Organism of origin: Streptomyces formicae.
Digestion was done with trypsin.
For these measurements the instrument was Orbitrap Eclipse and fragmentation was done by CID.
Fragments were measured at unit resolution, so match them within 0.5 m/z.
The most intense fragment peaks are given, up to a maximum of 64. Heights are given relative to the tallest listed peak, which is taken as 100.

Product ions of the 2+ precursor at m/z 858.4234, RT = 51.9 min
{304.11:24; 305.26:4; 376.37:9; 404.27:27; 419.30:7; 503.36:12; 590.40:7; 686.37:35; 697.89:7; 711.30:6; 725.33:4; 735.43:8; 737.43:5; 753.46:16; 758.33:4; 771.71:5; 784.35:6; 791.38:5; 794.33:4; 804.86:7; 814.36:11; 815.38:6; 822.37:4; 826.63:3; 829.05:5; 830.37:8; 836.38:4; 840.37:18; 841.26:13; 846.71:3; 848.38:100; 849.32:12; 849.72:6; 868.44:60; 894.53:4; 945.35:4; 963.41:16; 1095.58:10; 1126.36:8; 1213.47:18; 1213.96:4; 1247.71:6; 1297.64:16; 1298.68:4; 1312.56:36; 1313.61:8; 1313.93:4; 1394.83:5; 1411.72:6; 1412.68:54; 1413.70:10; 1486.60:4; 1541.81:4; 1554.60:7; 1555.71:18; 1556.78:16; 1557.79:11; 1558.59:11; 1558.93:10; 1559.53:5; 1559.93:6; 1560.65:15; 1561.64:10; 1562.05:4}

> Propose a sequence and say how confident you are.
* [TMTpro]-VVSYDGAVSDDER 99%

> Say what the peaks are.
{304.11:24 [y2+]; 305.26:4 [none]; 376.37:9 [a1+]; 404.27:27 [b1+]; 419.30:7 [y3+]; 503.36:12 [b2+]; 590.40:7 [b3+]; 686.37:35 [none]; 697.89:7 [none]; 711.30:6 [none]; 725.33:4 [none]; 735.43:8 [b4-H2O+]; 737.43:5 [none]; 753.46:16 [b4+]; 758.33:4 [none]; 771.71:5 [none]; 784.35:6 [none]; 791.38:5 [y7+]; 794.33:4 [none]; 804.86:7 [none]; 814.36:11 [none]; 815.38:6 [none]; 822.37:4 [none]; 826.63:3 [none]; 829.05:5 [none]; 830.37:8 [y8-H2O+]; 836.38:4 [none]; 840.37:18 [a5+]; 841.26:13 [none]; 846.71:3 [none]; 848.38:100 [y8+]; 849.32:12 [none]; 849.72:6 [none]; 868.44:60 [b5+]; 894.53:4 [none]; 945.35:4 [y9-H2O+]; 963.41:16 [y9+]; 1095.58:10 [b8+]; 1126.36:8 [y10+]; 1213.47:18 [y11+]; 1213.96:4 [none]; 1247.71:6 [none]; 1297.64:16 [b10+]; 1298.68:4 [b10+ isotope]; 1312.56:36 [y12+]; 1313.61:8 [y12+ isotope]; 1313.93:4 [none]; 1394.83:5 [none]; 1411.72:6 [none]; 1412.68:54 [b11+]; 1413.70:10 [b11+ isotope]; 1486.60:4 [none]; 1541.81:4 [b12+]; 1554.60:7 [none]; 1555.71:18 [none]; 1556.78:16 [none]; 1557.79:11 [none]; 1558.59:11 [none]; 1558.93:10 [none]; 1559.53:5 [none]; 1559.93:6 [none]; 1560.65:15 [none]; 1561.64:10 [none]; 1562.05:4 [none]}

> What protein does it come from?
DUF3558 domain-containing protein (KY5_4573c, A0A291QD14), residues 124 to 136.